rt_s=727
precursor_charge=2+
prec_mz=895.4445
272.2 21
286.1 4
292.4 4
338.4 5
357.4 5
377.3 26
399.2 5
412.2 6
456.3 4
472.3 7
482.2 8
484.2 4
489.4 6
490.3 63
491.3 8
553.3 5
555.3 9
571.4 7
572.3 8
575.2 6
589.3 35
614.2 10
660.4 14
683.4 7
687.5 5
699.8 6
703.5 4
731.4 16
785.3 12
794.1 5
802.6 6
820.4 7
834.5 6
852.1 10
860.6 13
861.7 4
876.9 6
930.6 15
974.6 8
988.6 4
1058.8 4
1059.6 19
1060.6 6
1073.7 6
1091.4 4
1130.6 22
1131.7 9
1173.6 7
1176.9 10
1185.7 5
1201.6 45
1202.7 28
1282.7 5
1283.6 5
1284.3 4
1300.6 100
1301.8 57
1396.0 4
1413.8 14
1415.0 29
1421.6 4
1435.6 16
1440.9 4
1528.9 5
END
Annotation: 377.3 y4+, 490.3 y5+, 589.3 y6+, 660.4 y7+, 731.4 y8+, 860.6 y9+, 988.6 y10+, 1176.9 y12+, 614.2 b5+, 802.6 b7+, 930.6 b8+, 1059.6 b9+, 1130.6 b10+, 1201.6 b11+, 1300.6 b12+, 1413.8 b13+, 1528.9 b14+, 472.3 y5-H2O+, 571.4 y6-H2O+, 572.3 y6-NH3+, 338.4 b3-H2O+, 683.4 b6-H2O+, 785.3 b7-NH3+, 1282.7 b12-H2O+, 1396.0 b13-H2O+, 1173.6 a11+, 491.3 y5+ iso1, 861.7 y9+ iso1, 1060.6 b9+ iso1, 1131.7 b10+ iso1, 1202.7 b11+ iso1, 1301.8 b12+ iso1
Shortlist:
1. NLKEESTQEAAVLN[Deamidated]GVS [95%]
Cleavages seen: 9 of 16; Neutral mass: 1788.874 Da; Residues whose order the peaks leave open: N1-E5, S6-T7, G15-S17

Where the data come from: Enzyme: trypsin. The instrument in this experiment was LTQ Orbitrap Elite. Fragments were measured at unit resolution, so match them within 0.5 m/z.